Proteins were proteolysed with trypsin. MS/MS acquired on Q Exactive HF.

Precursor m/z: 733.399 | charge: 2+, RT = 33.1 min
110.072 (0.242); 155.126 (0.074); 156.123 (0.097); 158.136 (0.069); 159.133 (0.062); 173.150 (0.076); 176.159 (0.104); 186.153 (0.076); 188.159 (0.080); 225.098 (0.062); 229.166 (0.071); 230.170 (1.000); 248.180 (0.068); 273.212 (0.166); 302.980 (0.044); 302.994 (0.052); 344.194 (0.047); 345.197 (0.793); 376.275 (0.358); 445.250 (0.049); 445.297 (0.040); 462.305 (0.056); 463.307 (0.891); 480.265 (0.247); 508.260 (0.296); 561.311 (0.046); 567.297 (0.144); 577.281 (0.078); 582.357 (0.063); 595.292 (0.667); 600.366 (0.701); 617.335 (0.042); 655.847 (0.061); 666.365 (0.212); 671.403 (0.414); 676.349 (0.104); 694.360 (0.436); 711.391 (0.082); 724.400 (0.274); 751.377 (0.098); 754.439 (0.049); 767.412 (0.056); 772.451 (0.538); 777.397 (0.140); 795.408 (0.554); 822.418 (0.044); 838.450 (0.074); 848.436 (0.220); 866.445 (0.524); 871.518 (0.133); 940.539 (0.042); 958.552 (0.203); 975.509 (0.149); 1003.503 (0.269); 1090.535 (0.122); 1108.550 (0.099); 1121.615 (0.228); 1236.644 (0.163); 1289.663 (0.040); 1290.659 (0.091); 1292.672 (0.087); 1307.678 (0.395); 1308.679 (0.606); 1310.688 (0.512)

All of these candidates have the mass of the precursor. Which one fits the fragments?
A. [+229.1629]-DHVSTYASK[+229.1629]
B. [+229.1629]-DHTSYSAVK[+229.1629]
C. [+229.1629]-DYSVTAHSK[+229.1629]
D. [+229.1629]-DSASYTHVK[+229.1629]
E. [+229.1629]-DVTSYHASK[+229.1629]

Best fit: C

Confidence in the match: 0.99
Interpreted peaks:
- 110.072: immonium H
- 225.098: HS internal
- 230.170: cleaved tag
- 345.197: b1
- 376.275: y1
- 445.297: y2-H2O
- 463.307: y2
- 480.265: a2
- 508.260: b2
- 561.311: y8^2
- 567.297: a3
- 577.281: b3-H2O
- 582.357: y3-H2O
- 595.292: b3
- 600.366: y3
- 666.365: a4
- 671.403: y4
- 676.349: b4-H2O
- 694.360: b4
- 724.400: p-H2O^2
- 754.439: y5-H2O
- 767.412: a5
- 772.451: y5
- 777.397: b5-H2O
- 795.408: b5
- 838.450: a6
- 848.436: b6-H2O
- 866.445: b6
- 871.518: y6
- 940.539: y7-H2O
- 958.552: y7
- 975.509: a7
- 1003.503: b7
- 1090.535: b8
- 1121.615: y8